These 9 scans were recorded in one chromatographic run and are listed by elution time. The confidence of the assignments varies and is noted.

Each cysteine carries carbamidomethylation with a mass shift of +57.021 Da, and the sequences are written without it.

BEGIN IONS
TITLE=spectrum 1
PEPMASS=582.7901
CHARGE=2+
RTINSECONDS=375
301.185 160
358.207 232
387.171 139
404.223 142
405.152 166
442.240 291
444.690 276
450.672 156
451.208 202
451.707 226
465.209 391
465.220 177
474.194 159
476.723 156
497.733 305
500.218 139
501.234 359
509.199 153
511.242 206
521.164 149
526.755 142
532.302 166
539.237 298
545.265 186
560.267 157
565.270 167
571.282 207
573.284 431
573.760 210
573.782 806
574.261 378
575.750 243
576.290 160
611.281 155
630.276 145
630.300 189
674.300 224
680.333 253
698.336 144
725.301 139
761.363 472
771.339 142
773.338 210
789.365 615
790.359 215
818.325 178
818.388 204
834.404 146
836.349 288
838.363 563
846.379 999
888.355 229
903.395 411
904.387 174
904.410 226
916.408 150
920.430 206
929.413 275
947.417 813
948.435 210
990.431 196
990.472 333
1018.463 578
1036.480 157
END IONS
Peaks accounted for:
838.363 y8
497.733 y9(2+) +R
442.240 b4
571.282 b5 +E
789.365 b7 +SM
846.379 b8 +G
947.417 b9 +T
1018.463 b10 +A
301.185 y3-H2O
358.207 y4-H2O
576.290 y6-H2O
771.339 b7-H2O
929.413 b9-H2O
465.209 b9-H2O(2+)
761.363 a7
990.472 a10
573.782 p-H2O(2+)
Assignment: IGRDESMGTAK [0.95]
Molecular formula: C46H81N15O18S; Mass error: +4.4 ppm; Precursor neutral mass: 1163.566 Da; Order taken from the database: I1-G2, S6-M7

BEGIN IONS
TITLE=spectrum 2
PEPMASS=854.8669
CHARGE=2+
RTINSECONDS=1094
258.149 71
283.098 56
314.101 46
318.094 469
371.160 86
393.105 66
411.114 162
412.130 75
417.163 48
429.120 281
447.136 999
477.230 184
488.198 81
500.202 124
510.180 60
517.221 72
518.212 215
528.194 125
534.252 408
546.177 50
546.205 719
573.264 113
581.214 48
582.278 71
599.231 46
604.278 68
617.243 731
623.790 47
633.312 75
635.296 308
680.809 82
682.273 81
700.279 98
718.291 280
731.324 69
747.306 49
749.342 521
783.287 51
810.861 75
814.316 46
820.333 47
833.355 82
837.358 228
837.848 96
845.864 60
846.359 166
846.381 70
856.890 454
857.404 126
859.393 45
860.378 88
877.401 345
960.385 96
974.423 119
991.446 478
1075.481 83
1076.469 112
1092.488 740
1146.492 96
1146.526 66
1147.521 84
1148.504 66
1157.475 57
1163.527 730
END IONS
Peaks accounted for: nothing assigned
Assignment: no peptide assigned
Precursor neutral mass: 1707.719 Da

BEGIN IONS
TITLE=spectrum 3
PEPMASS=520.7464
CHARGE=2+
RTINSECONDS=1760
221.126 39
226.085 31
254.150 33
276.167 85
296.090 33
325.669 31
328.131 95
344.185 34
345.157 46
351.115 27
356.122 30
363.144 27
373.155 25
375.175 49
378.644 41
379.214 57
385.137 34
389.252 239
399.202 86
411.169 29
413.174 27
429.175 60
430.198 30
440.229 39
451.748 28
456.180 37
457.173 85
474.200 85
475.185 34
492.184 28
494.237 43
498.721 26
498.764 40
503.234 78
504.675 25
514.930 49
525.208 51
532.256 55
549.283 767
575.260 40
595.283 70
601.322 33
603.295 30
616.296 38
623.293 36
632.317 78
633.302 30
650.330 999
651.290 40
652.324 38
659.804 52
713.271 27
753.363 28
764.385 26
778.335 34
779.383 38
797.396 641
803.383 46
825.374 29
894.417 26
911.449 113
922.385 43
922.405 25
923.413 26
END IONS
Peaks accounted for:
276.167 y2 +TR
389.252 y3 +L
549.283 y4 +C
650.330 y5 +T
325.669 y5(2+)
797.396 y6 +F
399.202 y6(2+)
911.449 y7 +N
532.256 y4-NH3
632.317 y5-H2O
633.302 y5-NH3
779.383 y6-H2O
894.417 y7-NH3
226.085 b2-H2O
373.155 b3-H2O
474.200 b4-H2O
475.185 b4-NH3
Assignment: ENFTCLTR [0.98]
Molecular formula: C43H69N13O15S; Mass error: +2.5 ppm; Precursor neutral mass: 1039.478 Da; Order taken from the database: T7-R8

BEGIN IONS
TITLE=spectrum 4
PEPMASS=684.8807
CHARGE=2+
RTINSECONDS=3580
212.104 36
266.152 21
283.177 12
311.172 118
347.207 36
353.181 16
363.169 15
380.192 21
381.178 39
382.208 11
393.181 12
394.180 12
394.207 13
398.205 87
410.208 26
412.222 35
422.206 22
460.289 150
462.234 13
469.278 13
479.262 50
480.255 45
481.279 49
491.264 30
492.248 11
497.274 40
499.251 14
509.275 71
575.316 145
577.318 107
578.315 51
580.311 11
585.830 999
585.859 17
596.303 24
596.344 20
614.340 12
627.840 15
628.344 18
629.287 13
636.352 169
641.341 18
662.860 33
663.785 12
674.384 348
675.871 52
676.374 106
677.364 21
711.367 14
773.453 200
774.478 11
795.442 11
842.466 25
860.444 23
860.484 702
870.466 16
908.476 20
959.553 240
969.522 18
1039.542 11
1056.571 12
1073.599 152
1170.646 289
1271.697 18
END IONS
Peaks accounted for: nothing assigned
Assignment: no reliable match
Precursor neutral mass: 1367.747 Da

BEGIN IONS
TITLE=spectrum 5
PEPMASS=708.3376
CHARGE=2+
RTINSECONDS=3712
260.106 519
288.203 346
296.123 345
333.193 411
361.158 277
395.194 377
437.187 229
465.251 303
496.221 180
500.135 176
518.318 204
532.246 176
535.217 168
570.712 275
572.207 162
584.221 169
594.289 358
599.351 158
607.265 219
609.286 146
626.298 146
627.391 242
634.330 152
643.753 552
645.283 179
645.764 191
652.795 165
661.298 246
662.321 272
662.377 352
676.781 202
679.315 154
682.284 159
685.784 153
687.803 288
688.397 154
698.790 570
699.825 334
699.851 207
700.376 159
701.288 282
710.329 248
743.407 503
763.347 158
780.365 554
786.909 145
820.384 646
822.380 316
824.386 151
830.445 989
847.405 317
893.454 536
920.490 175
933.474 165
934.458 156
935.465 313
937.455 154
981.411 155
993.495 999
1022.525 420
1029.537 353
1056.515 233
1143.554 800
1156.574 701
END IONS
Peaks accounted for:
333.193 y2 +WK
743.407 y6
830.445 y7 +S
993.495 y8 +Y
1156.574 y9 +Y
260.106 b2 +MQ
699.825 p-NH3(2+)
Assignment: MQYYSPEALWK [0.90]
Molecular formula: C67H94N14O18S; Mass error: +1.1 ppm; Precursor neutral mass: 1414.661 Da; Order taken from the database: M1-Q2, P6-L9, W10-K11

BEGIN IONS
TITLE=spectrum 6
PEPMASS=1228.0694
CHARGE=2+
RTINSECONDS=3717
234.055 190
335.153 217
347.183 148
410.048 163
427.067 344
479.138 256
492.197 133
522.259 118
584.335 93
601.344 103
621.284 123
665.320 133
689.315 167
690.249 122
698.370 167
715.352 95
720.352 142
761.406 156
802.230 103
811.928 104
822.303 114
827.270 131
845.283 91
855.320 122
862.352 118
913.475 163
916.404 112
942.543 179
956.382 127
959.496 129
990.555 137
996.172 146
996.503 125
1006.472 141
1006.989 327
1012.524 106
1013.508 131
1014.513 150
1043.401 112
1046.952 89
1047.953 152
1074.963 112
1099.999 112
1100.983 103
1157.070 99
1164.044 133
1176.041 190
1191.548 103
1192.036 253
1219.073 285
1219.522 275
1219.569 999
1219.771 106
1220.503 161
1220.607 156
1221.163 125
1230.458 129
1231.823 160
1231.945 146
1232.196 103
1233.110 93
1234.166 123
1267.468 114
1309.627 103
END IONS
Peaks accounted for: nothing assigned
Assignment: none found
Precursor neutral mass: 2454.124 Da

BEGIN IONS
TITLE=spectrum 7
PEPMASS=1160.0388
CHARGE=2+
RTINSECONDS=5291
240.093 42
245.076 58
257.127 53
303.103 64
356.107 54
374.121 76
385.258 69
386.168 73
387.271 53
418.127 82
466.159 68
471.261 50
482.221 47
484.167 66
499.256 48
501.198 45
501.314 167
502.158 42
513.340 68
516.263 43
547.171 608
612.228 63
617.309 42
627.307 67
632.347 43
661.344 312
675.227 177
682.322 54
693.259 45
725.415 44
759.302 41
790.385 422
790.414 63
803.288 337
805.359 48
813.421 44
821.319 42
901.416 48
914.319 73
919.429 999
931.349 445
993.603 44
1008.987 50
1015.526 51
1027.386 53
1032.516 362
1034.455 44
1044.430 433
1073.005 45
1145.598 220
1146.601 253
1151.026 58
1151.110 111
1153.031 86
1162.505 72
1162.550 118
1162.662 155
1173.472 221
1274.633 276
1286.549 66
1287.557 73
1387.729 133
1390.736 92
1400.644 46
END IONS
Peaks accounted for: nothing assigned
Assignment: no confident match
Precursor neutral mass: 2318.063 Da

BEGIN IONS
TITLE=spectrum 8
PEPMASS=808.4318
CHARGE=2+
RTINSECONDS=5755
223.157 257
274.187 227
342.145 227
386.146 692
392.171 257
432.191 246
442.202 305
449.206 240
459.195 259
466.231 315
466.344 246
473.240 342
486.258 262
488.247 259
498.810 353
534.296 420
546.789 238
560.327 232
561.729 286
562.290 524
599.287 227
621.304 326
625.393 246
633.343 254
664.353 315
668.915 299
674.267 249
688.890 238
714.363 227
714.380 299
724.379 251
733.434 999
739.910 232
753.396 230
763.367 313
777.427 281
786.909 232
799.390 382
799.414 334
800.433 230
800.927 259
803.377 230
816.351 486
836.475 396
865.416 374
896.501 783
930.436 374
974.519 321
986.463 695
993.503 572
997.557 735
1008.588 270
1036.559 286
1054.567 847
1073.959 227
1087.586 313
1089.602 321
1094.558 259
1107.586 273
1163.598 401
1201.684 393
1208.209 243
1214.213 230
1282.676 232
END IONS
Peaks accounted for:
274.187 y2 +VR
733.434 y6
896.501 y7 +Y
997.557 y8 +T
1054.567 y9 +G
1282.676 y11 +DL
449.206 b4
562.290 b5 +L
1036.559 y9-H2O
714.363 y12-H2O(2+)
865.416 b8-H2O
534.296 a5
799.414 p-H2O(2+)
Assignment: GLYDLGTYFAQLVR [0.95]
Molecular formula: C76H114N18O21; Mass error: +5.2 ppm; Precursor neutral mass: 1614.849 Da; Order taken from the database: G1-Y3, F9-L12, V13-R14

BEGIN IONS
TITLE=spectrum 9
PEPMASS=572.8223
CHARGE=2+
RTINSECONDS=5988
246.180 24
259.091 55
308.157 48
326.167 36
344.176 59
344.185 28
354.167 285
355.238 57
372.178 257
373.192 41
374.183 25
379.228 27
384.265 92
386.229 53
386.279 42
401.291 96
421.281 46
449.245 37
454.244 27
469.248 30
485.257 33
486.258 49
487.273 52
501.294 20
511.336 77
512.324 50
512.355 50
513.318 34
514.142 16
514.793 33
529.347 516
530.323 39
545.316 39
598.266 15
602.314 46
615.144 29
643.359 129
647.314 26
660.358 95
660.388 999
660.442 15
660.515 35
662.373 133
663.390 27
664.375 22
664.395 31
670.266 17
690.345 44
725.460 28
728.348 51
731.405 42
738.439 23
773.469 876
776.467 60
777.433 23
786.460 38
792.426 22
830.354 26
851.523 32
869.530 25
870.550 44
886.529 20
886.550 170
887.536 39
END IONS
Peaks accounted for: nothing assigned
Assignment: no confident match
Precursor neutral mass: 1143.630 Da

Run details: Sample: Adineta vaga. enzyme=trypsin. Acquired on timsTOF Pro.